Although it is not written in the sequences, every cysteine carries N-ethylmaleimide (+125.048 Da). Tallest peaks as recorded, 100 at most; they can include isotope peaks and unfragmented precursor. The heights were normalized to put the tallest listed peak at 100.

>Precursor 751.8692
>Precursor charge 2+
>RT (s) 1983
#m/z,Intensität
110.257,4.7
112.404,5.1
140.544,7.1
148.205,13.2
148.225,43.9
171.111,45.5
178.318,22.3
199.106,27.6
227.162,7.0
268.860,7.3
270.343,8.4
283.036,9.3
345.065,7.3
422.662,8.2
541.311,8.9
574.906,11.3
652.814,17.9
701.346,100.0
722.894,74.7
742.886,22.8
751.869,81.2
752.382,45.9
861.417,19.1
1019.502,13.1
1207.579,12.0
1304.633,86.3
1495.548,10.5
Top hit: TPPSTSAGGIGDVSEK
Probability: 0.45
Other candidates: TPPSTSAGGLGDVSEK [0.45]
Observed mass: 1501.724 Da
Annotation (first sequence): a2 171.11 | b2 199.11 | y14²⁺ 652.81 | y15²⁺ 701.35 | prec²⁺ 751.87 | y9 861.42 | y11 1019.50 | y13 1207.58 | y14 1304.63

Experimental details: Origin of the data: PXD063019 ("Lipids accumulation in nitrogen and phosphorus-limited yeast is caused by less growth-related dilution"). The study covers Yarrowia lipolytica and Rhodotorula toruloides. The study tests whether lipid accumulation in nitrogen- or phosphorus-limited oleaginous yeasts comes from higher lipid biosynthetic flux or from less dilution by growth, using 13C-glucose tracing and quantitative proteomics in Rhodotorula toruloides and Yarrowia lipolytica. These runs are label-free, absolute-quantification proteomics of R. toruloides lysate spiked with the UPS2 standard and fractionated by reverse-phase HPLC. Conditions of this sample: strain: IFO0880; material: cells; method: label-free data-dependent acquisition, Orbitrap Fusion Lumos. Digestion enzyme: trypsin. Precursor fragmentation: HCD.